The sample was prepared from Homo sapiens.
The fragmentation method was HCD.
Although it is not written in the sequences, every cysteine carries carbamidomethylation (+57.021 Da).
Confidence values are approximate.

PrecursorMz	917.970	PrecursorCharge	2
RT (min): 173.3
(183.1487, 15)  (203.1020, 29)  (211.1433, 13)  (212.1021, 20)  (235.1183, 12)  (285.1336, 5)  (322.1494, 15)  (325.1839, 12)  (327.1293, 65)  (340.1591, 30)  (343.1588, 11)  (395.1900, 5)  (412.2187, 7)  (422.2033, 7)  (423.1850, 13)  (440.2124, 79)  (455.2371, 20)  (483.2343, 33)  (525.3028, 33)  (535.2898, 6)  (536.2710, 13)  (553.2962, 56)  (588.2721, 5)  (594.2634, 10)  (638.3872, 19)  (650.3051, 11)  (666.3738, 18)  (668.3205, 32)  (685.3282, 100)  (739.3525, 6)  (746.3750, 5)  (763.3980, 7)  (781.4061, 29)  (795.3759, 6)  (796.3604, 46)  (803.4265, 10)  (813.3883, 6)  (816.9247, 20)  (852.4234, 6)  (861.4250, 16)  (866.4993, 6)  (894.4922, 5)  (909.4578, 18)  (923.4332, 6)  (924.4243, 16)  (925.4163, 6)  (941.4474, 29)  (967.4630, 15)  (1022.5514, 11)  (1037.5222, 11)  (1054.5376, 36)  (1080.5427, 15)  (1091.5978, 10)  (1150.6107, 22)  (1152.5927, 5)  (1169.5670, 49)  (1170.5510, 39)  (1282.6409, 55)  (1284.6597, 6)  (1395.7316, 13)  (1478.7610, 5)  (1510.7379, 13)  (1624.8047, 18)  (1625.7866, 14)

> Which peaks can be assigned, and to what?
a2 183.15, y2 203.10, b2 211.14, int. PN 212.10, int. HP 235.12, int. FH 285.13, y3-H2O 322.15, b3 325.18, int. PND 327.13, y3 340.16, int. NDL 343.16, a4 412.22, b4-H2O 422.20, b4-NH3 423.19, b4 440.21, int. PTFH 483.23, a5 525.30, b5-H2O 535.29, b5-NH3 536.27, b5 553.30, y5 588.27, a6 638.39, b6 666.37, int. PNDLLD 668.32, y6 685.33, b7-H2O 763.40, b7 781.41, y7-H2O 795.38, y7-NH3 796.36, y7 813.39, b14²⁺ 816.92, y15-H2O²⁺ 852.42, y15²⁺ 861.43, a8 866.50, b8 894.49, p-NH3²⁺ 909.46, y8-H2O 923.43, y8-NH3 924.42, y8 941.45, b9 1022.55, y9-NH3 1037.52, y9 1054.54, b10 1150.61, y10 1169.57, y11 1282.64, y12 1395.73, b13-NH3 1478.76, y13 1510.74, y14 1624.80

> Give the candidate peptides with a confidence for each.
LPNDLLDLQQPTFHPS - very strong